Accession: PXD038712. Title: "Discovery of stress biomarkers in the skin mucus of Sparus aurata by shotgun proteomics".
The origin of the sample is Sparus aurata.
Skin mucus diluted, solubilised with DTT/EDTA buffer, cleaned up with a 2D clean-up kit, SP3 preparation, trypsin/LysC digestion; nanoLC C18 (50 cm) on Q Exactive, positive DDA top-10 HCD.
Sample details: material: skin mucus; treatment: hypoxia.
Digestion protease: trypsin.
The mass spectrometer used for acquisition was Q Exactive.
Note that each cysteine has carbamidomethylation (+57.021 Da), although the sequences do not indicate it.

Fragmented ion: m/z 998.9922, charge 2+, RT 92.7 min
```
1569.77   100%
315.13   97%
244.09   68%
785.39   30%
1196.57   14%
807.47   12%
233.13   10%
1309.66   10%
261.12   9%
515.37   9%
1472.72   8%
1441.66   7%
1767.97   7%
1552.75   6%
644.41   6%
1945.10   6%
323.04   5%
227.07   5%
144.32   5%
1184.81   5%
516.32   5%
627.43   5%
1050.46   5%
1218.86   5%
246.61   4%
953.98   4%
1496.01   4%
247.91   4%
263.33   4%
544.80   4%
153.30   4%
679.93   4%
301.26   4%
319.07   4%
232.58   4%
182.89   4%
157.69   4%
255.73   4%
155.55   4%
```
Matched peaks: y4 at 515.37; y5 +E at 644.41; y6 +Y at 807.47; y9 +CND at 1196.57; y10 +I at 1309.66; y11 +Y at 1472.72; y12 +P at 1569.77; y12++ at 785.39; b2 +DQ at 244.09; b3 +A at 315.13; y12-NH3 at 1552.75; b2-NH3 at 227.07; internal PY-CO at 233.13; internal PY at 261.12
ID: DQAIPYICNDYEIRVK
Match probability: 0.99
Modified residues: only the fixed ones | Calculated monoisotopic mass: 1995.9724 Da | Precursor error: -1.3 ppm | Precursor neutral mass: 1995.970 Da